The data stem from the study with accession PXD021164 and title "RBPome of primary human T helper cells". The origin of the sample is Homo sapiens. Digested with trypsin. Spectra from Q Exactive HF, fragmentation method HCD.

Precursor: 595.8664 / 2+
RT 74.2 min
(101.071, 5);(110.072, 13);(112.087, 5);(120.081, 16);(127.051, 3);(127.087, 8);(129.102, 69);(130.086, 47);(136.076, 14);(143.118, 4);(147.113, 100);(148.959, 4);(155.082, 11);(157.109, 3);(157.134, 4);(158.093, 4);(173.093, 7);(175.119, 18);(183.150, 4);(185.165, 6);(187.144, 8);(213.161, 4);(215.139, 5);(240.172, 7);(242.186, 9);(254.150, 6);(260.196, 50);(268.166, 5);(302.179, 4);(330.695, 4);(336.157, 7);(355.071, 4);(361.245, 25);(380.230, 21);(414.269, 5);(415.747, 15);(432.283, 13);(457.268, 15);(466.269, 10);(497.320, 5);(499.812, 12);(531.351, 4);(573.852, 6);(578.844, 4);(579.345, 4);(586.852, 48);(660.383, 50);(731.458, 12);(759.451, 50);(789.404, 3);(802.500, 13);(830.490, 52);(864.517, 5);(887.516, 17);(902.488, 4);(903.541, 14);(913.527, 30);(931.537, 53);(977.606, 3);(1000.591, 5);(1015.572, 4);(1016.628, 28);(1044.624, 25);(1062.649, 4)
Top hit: (cam)-RLLGYVATLK
Probability correct: 80%
Could also be: none of these (confidence 20%)
Explained peaks:
147.113 y1
260.196 y2
361.245 y3
432.283 y4
531.351 y5
864.517 y8
977.606 y9
497.320 b4
660.383 b5
330.695 b5(2+)
759.451 b6
380.230 b6(2+)
830.490 b7
415.747 b7(2+)
931.537 b8
466.269 b8(2+)
1044.624 b9
129.102 y1-H2O
130.086 y1-NH3
242.186 y2-H2O
414.269 y4-H2O
913.527 b8-H2O
457.268 b8-H2O(2+)
731.458 a6
903.541 a8
1016.628 a9
155.082 int AT-H2O
173.093 int AT
187.144 int TL-CO
215.139 int TL
112.087 R-NH3 immonium
136.076 Y immonium